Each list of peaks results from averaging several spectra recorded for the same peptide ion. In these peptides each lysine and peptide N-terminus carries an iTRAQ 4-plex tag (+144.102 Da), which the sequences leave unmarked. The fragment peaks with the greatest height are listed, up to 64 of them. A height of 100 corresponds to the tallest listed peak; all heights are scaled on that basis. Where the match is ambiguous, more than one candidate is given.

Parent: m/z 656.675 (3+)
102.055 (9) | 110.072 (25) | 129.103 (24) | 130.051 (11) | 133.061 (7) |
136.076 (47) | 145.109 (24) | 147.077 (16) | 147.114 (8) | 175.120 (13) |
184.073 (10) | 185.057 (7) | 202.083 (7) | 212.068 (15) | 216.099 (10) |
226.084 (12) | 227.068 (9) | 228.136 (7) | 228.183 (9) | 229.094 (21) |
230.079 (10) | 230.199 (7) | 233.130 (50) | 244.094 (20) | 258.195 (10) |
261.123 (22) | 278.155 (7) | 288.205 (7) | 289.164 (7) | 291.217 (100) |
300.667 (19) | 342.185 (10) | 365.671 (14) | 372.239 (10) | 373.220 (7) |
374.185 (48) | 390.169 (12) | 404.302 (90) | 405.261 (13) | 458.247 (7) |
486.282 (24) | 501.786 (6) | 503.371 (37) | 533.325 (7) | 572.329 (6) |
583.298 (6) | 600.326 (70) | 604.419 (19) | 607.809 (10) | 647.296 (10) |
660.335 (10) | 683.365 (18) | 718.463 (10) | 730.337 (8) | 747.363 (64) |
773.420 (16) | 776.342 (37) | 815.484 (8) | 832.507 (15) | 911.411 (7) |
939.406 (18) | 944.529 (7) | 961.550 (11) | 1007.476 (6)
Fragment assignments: 291.217: y1 +K | 404.302: y2 +L | 503.371: y3 +V | 604.419: y4 +T | 718.463: y5 +N | 832.507: y6 +N | 961.550: y7 +E | 258.195: b1 +I | 372.239: b2 +N | 486.282: b3 +N | 600.326: b4 +N | 747.363: b5 +M(+15.99) | 1007.476: b7 +PY | 815.484: y6-NH3 | 944.529: y7-NH3 | 583.298: b4-NH3 | 683.365: b5-CH4SO | 730.337: b5-NH3 | 230.199: a1 | 572.329: a4 | 216.099: NT internal | 226.084: EN-H2O internal | 229.094: NN internal | 233.130: PY-CO internal | 244.094: EN internal | 261.123: PY internal | 390.169: PYE internal | 102.055: immonium E | 136.076: immonium Y | 145.109: intact tag
First choice: INNNM(+15.99)PYENNTVLK, 99%
PTMs: oxidation on M5; Formula: C79[13C]6H138N22[15N]2O27S; Theoretical neutral mass: 1967.0026 Da; Cleavages seen: 12 of 13; Residues whose order the peaks leave open: P6-Y7

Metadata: The sample originates from Plasmodium falciparum. MS2 fragmentation method: HCD.